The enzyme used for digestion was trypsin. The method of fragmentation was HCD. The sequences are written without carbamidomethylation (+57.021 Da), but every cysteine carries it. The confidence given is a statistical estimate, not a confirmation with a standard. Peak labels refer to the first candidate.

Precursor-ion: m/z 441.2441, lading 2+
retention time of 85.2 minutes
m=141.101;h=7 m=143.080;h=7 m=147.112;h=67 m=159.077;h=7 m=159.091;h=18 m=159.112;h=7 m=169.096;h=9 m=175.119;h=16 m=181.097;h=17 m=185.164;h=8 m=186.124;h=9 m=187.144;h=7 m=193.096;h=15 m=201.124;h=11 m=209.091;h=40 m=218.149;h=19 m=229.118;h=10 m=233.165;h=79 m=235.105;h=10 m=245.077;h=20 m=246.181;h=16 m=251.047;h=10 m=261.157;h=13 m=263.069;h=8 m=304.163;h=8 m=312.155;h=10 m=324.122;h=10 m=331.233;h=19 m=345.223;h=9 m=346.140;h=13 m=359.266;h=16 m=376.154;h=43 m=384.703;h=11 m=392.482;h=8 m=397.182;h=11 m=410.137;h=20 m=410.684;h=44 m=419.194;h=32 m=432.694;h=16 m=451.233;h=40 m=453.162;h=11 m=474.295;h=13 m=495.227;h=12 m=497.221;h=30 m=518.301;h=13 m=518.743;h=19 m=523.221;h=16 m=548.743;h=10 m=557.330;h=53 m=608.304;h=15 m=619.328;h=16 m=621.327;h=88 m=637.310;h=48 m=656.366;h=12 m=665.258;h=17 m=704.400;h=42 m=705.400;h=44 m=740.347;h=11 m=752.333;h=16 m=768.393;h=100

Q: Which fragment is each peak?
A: y1 +K at 147.112, y2 +V at 246.181, y3 +I at 359.266, y4 +D at 474.295, y5 +M(+15.99) at 621.327, y6 +F at 768.393, y6 2+ at 384.703, b2 +LF at 261.157, b4 +M(+15.99)D at 523.221, y5-CH4SO at 557.330, y6-CH4SO at 704.400, a2 at 233.165, a4 at 495.227, internal M(+15.99)DI at 376.154, internal FM(+15.99)D at 410.137

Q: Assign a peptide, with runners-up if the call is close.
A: LFM(+15.99)DIVK
Posterior probability: 99%
Runners-up: none

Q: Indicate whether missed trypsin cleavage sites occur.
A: Zero.

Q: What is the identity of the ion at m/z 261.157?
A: Ion: b2. m/z: 261.157. Corresponds to the first 2 residues (LF), charge 1+.

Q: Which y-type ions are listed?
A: y1, y2, y3, y4, y5 and y6.

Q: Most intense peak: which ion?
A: The peak at m/z 768.393 comes from y6, that is, the last 6 residues (FMDIVK), charge 1+.